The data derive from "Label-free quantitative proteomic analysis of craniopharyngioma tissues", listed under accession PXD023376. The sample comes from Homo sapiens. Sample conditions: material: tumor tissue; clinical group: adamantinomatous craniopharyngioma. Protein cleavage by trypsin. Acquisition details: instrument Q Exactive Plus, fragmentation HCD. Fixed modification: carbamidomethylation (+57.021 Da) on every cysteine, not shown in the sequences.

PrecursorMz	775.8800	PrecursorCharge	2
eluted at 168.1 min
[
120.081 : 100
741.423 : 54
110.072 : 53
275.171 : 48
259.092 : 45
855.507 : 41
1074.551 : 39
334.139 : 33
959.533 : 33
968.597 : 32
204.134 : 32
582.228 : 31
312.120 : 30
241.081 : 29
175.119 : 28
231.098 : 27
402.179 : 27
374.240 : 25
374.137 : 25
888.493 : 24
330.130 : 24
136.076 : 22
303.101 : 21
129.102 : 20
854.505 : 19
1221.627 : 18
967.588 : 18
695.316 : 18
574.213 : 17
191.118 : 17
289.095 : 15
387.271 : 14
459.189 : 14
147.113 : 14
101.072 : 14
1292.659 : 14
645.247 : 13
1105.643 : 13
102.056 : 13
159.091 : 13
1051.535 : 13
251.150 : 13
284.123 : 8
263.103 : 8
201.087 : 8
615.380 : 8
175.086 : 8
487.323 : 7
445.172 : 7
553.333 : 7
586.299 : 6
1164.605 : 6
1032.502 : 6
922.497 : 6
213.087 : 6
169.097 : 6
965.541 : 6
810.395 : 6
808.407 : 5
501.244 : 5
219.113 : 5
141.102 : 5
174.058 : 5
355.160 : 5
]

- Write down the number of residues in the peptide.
  14 residues in total.

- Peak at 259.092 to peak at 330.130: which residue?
  The gap is 71.038, which matches alanine (A), residue mass 71.037.

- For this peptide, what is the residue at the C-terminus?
  Lysine [K].

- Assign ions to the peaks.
  y1 +K 147.113
y2 +G 204.134
y3 +A 275.171
y4 +V 374.240
y5 +L 487.323
y6 +Q 615.380
y8 +IC 888.493
y9 +A 959.533
y10 +D 1074.551
y11 +F 1221.627
y12 +A 1292.659
b2 +EE 259.092
b3 +A 330.130
y1-H2O 129.102
b2-H2O 241.081
b3-H2O 312.120
b4-H2O 459.189
b5-H2O 574.213
b6-H2O 645.247
a1 102.056
a2 231.098
int. AF-CO 191.118
int. EA 201.087
int. AF 219.113
int. FD 263.103
int. CQ 289.095
int. AFD 334.139
int. ICQ 402.179
Imm-Q 101.072
Imm-F 120.081

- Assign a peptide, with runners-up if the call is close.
    EEAFDAICQLVAGK (prob. 0.99)

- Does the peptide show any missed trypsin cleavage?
  No missed sites.